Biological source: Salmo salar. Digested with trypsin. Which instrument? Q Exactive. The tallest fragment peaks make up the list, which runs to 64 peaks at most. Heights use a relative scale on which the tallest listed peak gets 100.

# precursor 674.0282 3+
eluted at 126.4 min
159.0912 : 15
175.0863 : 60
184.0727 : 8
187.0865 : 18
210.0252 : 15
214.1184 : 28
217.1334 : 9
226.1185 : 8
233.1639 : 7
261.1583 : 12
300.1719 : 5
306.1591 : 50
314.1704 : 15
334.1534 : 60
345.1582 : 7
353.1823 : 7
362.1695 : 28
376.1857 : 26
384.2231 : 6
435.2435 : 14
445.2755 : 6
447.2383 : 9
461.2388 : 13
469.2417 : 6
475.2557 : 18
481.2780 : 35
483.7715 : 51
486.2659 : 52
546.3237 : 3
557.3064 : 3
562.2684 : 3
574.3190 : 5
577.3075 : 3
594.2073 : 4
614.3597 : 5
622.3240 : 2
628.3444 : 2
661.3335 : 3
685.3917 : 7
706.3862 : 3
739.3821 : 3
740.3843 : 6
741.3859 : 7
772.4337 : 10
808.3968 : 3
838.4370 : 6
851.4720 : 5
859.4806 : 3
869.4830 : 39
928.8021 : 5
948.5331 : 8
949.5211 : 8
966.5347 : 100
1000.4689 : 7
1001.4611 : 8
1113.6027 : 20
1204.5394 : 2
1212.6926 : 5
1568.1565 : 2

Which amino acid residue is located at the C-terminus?
Lysine, written K.

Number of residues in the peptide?
Length: 17 residues.

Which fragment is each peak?
y2 +NK	261.16
y4 +PQ	486.27
y5 +K	614.36
y6 +A	685.39
y7 +S	772.43
y8 +P	869.48
y8++	435.24
y9 +P	966.53
y9++	483.77
y10 +F	1113.60
y10++	557.31
b2 +FW	334.15
b3 +L	447.24
b6 +FDV	808.40
y4-NH3	469.24
y8-H2O	851.47
y9-H2O	948.53
y9-NH3	949.52
y9-NH3++	475.26
a2	306.16
int PQ	226.12
int WL	300.17
int DVV	314.17
int PPSA	353.18
int FDV	362.17
int LFD	376.19
int PSAK	384.22
int FDVV	461.24
int PPSAK	481.28
int WLFD	562.27
imm(W)	159.09

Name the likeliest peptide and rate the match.
FWLFDVVFPPSAKPQNK - 99%

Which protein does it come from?
Phosphatidylcholine-sterol acyltransferase (lcat, A0A1S3KMB6), residues 23 to 39.

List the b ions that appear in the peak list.
b2, b3 and b6.

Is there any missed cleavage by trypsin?
No site was missed.